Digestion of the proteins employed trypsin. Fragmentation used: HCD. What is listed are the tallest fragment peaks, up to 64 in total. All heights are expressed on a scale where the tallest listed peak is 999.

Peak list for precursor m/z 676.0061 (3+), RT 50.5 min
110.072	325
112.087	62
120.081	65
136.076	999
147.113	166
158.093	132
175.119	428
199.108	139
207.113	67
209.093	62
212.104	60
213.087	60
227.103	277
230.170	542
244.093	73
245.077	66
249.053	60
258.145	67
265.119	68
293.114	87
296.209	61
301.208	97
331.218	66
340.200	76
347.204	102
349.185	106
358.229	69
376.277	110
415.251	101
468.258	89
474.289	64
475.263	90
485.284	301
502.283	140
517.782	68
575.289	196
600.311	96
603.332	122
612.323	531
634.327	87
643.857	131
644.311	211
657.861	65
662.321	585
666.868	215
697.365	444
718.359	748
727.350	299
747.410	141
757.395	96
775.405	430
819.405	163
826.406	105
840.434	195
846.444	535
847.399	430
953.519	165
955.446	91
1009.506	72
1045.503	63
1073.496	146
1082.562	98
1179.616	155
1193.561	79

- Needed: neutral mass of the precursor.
  Taking the proton mass 1.00728 off the m/z and then multiplying by 3 gives 2024.996 Da.

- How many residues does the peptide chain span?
  17 residues in total.

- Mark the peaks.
  175.119 is y1; 347.204 is y3; 475.263 is y4; 612.323 is y5; 727.350 is y6; 840.434 is y7; 953.519 is y8; 1082.562 is y9; 1179.616 is y10; 301.208 is b1; 358.229 is b2; 415.251 is b3; 502.283 is b4; 603.332 is b5; 718.359 is b6; 847.399 is b7; 1073.496 is b9; 158.093 is y1-NH3; 468.258 is y8-H2O^2; 474.289 is a4; 819.405 is a7; 1045.503 is a9; 110.072 is immonium H; 112.087 is immonium R-NH3; 230.170 is cleaved tag

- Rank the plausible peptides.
  * [TMT6plex]-AGGSTDEPELIDHQATR (prob. 99%)